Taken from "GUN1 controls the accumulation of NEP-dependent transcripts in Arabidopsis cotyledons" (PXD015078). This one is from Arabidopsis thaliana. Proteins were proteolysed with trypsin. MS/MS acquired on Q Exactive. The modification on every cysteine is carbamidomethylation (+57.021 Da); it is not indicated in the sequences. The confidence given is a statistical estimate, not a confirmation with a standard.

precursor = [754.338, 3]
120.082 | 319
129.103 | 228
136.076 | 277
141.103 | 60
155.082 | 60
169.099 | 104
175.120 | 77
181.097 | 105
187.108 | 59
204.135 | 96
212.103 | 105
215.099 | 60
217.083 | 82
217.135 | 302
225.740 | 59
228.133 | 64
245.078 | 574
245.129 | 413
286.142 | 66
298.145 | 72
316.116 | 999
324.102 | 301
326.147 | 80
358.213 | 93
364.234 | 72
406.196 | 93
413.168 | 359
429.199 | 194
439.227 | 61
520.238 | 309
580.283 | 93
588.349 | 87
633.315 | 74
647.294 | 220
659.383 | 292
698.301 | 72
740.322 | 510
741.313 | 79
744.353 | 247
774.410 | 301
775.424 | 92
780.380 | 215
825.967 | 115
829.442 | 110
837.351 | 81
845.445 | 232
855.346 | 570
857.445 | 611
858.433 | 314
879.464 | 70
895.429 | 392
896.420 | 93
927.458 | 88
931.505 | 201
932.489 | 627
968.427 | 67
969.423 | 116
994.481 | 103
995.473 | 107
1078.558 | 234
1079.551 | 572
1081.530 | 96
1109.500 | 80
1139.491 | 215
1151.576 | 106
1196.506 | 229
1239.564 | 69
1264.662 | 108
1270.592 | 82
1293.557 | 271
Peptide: YCNIFGVNPGGNLDCYNQR [99%]
Monoisotopic mass: 2259.9790 Da | Cleavages seen: 10 of 18 | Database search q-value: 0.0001 | Order not shown by the fragments: Y1-C2, N3-F5, G6-N8, G11-N12, Y16-Q18
Peaks accounted for:
y6	855.346
y5	740.322
immonium F	120.082
b2	324.102
immonium Y	136.076
b12	1293.557
y10	1196.506
y11 2+	647.294
y9	1139.491
internal PGG	212.103
y4	580.283
b7-NH3	837.351
internal NPGG	326.147
y1	175.120
b5	698.301
b8	968.427